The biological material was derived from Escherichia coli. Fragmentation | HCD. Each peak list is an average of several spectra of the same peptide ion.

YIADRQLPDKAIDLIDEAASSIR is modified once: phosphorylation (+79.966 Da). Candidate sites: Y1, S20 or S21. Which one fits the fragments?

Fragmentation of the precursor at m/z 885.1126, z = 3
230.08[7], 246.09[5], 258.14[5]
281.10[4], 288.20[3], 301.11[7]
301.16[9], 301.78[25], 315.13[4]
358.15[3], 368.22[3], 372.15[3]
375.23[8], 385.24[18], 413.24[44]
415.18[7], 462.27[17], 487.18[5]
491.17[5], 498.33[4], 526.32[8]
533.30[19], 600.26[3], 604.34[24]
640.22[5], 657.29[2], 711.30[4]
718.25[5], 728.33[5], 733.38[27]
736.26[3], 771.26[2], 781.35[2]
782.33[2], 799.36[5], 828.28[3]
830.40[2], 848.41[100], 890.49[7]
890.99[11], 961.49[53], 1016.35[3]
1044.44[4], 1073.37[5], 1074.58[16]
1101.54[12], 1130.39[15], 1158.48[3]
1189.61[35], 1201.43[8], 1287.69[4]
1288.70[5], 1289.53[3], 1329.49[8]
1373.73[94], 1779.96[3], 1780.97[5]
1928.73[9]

On the basis of y8 at 848.41, y9 at 961.49 and y13 at 1373.73, the site that fits is Y1, not S20. Evidence: y8 at 848.41, y9 at 961.49 and y13 at 1373.73. Fits Y1. Does not fit S21. The site turns out to be Y1: Y[+79.9663]IADRQLPDKAIDLIDEAASSIR.

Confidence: confident
Annotation: 288.20 -> y2, 375.23 -> y3, 462.27 -> y4, 533.30 -> y5, 604.34 -> y6, 733.38 -> y7, 848.41 -> y8, 961.49 -> y9, 1074.58 -> y10, 1189.61 -> y11, 1373.73 -> y13, 830.40 -> y8-H2O, 358.15 -> IDE internal, 413.24 -> AIDL internal